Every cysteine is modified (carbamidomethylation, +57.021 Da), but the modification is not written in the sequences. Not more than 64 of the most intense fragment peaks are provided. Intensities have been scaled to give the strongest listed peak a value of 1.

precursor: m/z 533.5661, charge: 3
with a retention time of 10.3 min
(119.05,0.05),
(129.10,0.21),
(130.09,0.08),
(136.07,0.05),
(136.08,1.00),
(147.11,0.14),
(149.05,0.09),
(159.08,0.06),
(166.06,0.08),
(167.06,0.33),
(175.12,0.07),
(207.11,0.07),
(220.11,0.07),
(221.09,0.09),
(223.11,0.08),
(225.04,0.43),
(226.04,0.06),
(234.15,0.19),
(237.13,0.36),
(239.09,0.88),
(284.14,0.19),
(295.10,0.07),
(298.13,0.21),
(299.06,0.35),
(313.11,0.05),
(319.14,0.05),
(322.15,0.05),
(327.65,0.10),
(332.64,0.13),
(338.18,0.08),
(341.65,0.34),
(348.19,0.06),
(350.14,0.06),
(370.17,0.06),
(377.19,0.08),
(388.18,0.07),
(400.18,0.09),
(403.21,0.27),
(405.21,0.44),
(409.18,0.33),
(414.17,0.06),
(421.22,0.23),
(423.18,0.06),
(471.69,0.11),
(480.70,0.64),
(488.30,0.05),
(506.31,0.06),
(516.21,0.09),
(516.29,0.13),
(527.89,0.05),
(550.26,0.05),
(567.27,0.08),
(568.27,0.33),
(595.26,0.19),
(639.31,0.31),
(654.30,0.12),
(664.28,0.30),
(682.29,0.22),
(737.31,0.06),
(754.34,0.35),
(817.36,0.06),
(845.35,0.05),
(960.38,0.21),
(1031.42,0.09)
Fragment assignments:
129.10: y1-H2O
130.09: y1-NH3
136.08: imm. Y
147.11: y1
234.15: y2
298.13: b5++
332.64: b6-H2O++
341.65: b6++
348.19: y3
350.14: internal YDA
388.18: y4-NH3
405.21: y4
414.17: b7-H2O++
423.18: b7++
471.69: b8-H2O++
480.70: b8++
516.21: b9++
527.89: prec-NH3+++
550.26: y5-H2O
567.27: a5
568.27: y5
595.26: b5
639.31: y6
654.30: a6
664.28: b6-H2O
682.29: b6
737.31: y7-NH3
754.34: y7
817.36: a7
845.35: b7
960.38: b8
1031.42: b9
Sequence: HRDGESYDAYGNSK (0.99)
Mods: none
Monoisotopic mass: 1597.6757 Da
Bonds covered: 9 of 13
Precursor neutral mass: 1597.676 Da
Residues the ladder does not order: H1-E5

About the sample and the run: Digestion: trypsin. Precursors were fragmented using HCD.